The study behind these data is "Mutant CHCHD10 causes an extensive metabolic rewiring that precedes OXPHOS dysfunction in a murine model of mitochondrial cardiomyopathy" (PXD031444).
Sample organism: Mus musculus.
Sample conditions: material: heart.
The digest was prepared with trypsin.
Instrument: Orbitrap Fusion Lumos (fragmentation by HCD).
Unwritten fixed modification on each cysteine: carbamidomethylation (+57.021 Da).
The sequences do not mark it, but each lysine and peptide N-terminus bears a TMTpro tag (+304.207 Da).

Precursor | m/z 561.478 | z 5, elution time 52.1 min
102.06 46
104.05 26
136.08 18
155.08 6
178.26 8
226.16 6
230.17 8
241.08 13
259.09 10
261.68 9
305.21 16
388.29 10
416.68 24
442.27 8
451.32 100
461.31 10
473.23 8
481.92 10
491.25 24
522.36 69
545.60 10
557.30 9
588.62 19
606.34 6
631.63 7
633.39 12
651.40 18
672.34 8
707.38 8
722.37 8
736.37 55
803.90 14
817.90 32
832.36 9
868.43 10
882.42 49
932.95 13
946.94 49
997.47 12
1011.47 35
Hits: {"HDCDLLREQYEEEMEAK": 0.99}
Formula: C106[13C]14H189N27[15N]4O41S2; Monoisotopic mass: 2802.3450 Da; Bonds covered: 13 of 16; Protein match: Myosin-6 (Myh6, Q02566); Location: 1340-1356; Protein's organism: Mus musculus
Identified fragments:
102.06: immonium E
104.05: immonium M
136.08: immonium Y
226.16: y1²⁺
241.08: internal EE-H2O
259.09: internal EE
261.68: y2²⁺
305.21: tag ion
416.68: b4²⁺
442.27: b1
451.32: y1
473.23: b5²⁺
491.25: b9³⁺
522.36: y2
545.60: b10³⁺
557.30: b2
588.62: b11³⁺
631.63: b12³⁺
633.39: y3-H2O
651.40: y3
672.34: b8²⁺
736.37: b9²⁺
817.90: b10²⁺
832.36: b4
882.42: b11²⁺
946.94: b12²⁺
1011.47: b13²⁺